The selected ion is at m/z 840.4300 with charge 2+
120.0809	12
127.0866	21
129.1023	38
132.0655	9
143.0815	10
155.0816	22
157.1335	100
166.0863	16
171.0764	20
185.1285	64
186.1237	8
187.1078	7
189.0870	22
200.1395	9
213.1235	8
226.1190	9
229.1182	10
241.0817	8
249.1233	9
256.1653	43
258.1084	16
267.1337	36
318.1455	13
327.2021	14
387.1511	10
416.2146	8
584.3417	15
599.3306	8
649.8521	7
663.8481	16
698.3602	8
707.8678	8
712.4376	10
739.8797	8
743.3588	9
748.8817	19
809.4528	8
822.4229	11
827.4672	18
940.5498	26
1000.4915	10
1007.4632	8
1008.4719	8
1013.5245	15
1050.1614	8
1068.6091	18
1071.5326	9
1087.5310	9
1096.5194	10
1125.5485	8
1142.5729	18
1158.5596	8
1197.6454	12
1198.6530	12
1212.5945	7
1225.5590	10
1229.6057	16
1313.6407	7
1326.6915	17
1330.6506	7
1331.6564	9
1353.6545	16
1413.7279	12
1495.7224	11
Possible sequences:
- AIAAKEKDIQEESTF, probability 99%
Elemental formula: C73H118N18O27 | Precursor mass error: +2.4 ppm | Intensity explained: 65% | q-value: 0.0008 | Protein's organism: Homo sapiens | Observed mass: 1678.845 Da
Fragment matches:
y1 166.0863
y2 267.1337
y9 1096.5194
y10 1225.5590
y11 1353.6545
y13 1495.7224
b2 185.1285
b3 256.1653
b4 327.2021
b6 584.3417
b7 712.4376
b8 827.4672
b9 940.5498
b10 1068.6091
b11 1197.6454
b11^2 599.3306
b12 1326.6915
b12^2 663.8481
b13 1413.7279
y2-H2O 249.1233
b8-H2O 809.4528
b13-H2O^2 698.3602
b14-H2O^2 748.8817
a2 157.1335
internal AA 143.0815
internal ST-H2O 171.0764
internal ST 189.0870
internal AK 200.1395
internal DI 229.1182
internal QE 258.1084
internal QEE 387.1511
imm F 120.0809
b11 M+1 1198.6530

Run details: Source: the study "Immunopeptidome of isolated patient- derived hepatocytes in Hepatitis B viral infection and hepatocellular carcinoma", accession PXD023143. Species sampled: Homo sapiens. Experimental condition: extract: HLA-I bound peptides (immunoprecipitation). Peptides analyzed as is, no protease digest. Spectra were recorded on Orbitrap Fusion Lumos using HCD fragmentation.